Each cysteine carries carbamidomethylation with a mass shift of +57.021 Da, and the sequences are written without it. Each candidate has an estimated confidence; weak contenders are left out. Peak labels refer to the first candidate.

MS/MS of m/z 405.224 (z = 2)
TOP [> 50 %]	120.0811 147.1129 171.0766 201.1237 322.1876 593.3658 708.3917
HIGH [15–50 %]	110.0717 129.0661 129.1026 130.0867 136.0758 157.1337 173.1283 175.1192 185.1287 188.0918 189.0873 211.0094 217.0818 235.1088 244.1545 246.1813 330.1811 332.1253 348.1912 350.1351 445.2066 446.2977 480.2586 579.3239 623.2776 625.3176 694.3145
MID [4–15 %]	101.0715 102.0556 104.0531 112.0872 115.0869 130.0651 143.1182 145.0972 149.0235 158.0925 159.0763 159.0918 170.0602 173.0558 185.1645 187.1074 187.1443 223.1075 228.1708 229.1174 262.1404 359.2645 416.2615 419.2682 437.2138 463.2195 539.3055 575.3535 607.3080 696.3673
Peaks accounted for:
m/z 147.1129: y1 +K
m/z 246.1813: y2 +V
m/z 359.2645: y3 +I
m/z 446.2977: y4 +S
m/z 593.3658: y5 +F
m/z 708.3917: y6 +D
m/z 217.0818: b2 +TD
m/z 129.1026: y1-H2O
m/z 130.0867: y1-NH3
m/z 228.1708: y2-H2O
m/z 575.3535: y5-H2O
m/z 189.0873: a2
m/z 330.1811: FSI-H2O internal
m/z 332.1253: DFS-H2O internal
m/z 348.1912: FSI internal
m/z 350.1351: DFS internal
m/z 463.2195: DFSI internal
m/z 120.0811: imm(F)
Putative peptide: TDFSIVK
How sure: very strong
Chemical formula: C37H60N8O12 | Organism: Trypanosoma brucei | Observed mass: 808.433 Da

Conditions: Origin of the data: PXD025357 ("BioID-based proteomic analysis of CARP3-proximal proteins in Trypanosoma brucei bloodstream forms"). Sample organism: Trypanosoma brucei. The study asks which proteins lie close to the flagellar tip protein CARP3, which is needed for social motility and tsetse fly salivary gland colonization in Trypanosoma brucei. Experimental condition: material: cells; time: bloodstream form. Protein digestion was performed with trypsin. Mass spectrometer used: Q Exactive. The peak lists were processed by MaxQuant, which moves fragments of known charge to their 1+ m/z.